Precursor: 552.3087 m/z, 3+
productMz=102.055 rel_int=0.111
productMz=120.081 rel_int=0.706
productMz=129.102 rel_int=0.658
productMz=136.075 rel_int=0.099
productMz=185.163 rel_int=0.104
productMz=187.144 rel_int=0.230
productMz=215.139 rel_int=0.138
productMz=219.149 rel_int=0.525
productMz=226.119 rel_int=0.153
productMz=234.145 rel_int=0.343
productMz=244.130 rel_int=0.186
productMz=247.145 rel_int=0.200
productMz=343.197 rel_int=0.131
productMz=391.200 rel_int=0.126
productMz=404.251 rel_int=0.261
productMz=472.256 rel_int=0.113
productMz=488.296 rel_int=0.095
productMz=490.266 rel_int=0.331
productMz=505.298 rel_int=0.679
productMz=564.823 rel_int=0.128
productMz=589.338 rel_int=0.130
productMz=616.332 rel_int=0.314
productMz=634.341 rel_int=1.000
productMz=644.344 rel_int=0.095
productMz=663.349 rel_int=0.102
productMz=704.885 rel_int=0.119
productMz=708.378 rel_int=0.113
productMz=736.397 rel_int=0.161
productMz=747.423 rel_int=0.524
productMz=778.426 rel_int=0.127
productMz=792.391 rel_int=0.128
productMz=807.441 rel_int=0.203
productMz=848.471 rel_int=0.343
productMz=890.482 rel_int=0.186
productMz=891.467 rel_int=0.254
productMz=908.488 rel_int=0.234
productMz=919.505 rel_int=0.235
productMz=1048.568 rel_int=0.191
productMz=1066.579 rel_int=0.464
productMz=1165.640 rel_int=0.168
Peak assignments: 634.34 is y6 | 120.08 is imm F | 505.30 is y5 | 129.10 is y1-H2O | 219.15 is a2 | 747.42 is y7 | 1066.58 is y10 | 848.47 is y8 | 234.15 is y2 | 490.27 is b4 | 616.33 is y6-H2O | 404.25 is y4 | 891.47 is b8-NH3 | 919.51 is y9 | 908.49 is b8 | 187.14 is int TL-CO | 807.44 is b7 | 247.15 is b2 | 1048.57 is y10-H2O | 890.48 is b8-H2O | 244.13 is int DK | 1165.64 is y11 | 736.40 is b6 | 215.14 is int TL | 343.20 is int DKV | 589.34 is b5 | 778.43 is y14++ | 391.20 is int FDK | 704.89 is y13++ | 472.26 is b4-H2O | 102.06 is imm E
Assignment: VFDKVFATLETGLSK [confident, 99%]
Chemical formula: C77H123N17O23 | Precursor mass error: +3.9 ppm | Share of listed intensity explained: 90% | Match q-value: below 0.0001 | Protein: site-specific DNA-methyltransferase (adenine-specific) (Amuc_1915, B2UNL2) | Residues: 118-132 | Precursor neutral mass: 1653.904 Da

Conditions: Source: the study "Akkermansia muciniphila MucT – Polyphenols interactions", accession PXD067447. The biological material was derived from Akkermansia muciniphila ATCC BAA-835. Experimental condition: strain: MucT (ATCC BAA-835); material: cells; medium: basal medium; treatment: vehicle control; time: 21 h. Digestion protease: trypsin. Run on Orbitrap Exploris 480, fragmented with HCD.